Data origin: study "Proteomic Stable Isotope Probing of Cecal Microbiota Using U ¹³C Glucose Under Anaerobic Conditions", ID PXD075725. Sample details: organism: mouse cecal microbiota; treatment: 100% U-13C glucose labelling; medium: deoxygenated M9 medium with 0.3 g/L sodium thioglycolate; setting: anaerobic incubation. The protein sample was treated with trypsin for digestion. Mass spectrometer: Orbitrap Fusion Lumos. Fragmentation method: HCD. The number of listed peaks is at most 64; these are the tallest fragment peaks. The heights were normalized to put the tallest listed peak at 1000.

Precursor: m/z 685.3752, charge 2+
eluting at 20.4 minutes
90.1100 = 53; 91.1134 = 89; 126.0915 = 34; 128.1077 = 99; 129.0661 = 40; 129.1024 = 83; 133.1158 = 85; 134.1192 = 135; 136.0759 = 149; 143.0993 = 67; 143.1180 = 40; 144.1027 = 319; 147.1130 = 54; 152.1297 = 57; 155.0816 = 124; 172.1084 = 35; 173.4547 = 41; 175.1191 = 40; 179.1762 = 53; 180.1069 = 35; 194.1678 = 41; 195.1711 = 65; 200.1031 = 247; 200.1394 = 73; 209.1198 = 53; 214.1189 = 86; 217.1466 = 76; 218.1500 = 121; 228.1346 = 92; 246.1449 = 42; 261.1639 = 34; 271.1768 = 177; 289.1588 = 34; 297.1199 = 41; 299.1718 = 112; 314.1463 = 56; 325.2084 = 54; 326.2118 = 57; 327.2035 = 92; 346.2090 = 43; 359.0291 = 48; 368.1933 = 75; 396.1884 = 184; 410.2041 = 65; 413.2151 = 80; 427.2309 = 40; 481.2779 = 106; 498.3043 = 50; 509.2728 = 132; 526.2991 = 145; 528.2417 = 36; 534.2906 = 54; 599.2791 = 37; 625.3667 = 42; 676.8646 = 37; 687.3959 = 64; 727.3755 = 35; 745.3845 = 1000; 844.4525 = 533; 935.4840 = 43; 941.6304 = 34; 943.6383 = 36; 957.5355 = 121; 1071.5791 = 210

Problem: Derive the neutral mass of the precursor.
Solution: The m/z less the proton mass (1.00728), all multiplied by 2, is 1368.736 Da.

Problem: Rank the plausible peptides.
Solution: {"AGAVNIVPNSTGAAK": "99%"}

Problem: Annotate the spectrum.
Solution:
y8	745.3845
y9	844.4525
b3	200.1031
y11	1071.5791
b5-17	396.1884
y3-18	271.1768
b6	526.2991
b6-17	509.2728
y10	957.5355
y2	218.1500
b4	299.1718
int(NI)	228.1346
int(VNI)	327.2035
int(VN)	214.1189
y1-18	129.1024
b5	413.2151
y2-18	200.1394
y6	534.2906
y1	147.1130
a6	498.3043
y4	346.2090
b7	625.3667
b2	129.0661
precursor-17^2+	676.8646
int(PNSTGA)	528.2417
y8-18	727.3755
a3	172.1084

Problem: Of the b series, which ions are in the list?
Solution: b2, b3, b4, b5, b6 and b7.